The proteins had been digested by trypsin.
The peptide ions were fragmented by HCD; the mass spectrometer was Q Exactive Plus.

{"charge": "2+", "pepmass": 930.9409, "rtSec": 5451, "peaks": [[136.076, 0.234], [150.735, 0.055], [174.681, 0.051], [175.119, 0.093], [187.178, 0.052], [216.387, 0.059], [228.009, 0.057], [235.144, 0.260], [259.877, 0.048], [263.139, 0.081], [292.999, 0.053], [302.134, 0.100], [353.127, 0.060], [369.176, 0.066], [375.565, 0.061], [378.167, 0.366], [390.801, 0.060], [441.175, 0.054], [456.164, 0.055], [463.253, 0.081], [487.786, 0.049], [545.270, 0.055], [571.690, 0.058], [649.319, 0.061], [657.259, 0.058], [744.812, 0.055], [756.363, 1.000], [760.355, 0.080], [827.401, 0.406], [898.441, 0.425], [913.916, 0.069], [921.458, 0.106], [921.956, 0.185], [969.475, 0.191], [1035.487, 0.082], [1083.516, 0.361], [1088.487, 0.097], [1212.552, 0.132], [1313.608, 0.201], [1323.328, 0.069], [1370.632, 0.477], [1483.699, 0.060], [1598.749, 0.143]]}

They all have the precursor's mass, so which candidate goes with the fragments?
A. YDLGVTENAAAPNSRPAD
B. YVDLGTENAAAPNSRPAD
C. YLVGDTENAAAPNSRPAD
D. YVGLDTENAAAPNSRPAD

YVDLGTENAAAPNSRPAD, labeled B. Matched b and y ions stand at 10 for A, 15 for B, 10 for C and 12 for D.

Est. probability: 99%
Labelled peaks:
- 302.134: y3
- 545.270: y5
- 756.363: y7
- 827.401: y8
- 898.441: y9
- 969.475: y10
- 1083.516: y11
- 1212.552: y12
- 1313.608: y13
- 1370.632: y14
- 1483.699: y15
- 1598.749: y16
- 263.139: b2
- 378.167: b3
- 649.319: b6
- 760.355: b7-H2O
- 1088.487: b11-NH3
- 235.144: a2
- 136.076: Y immonium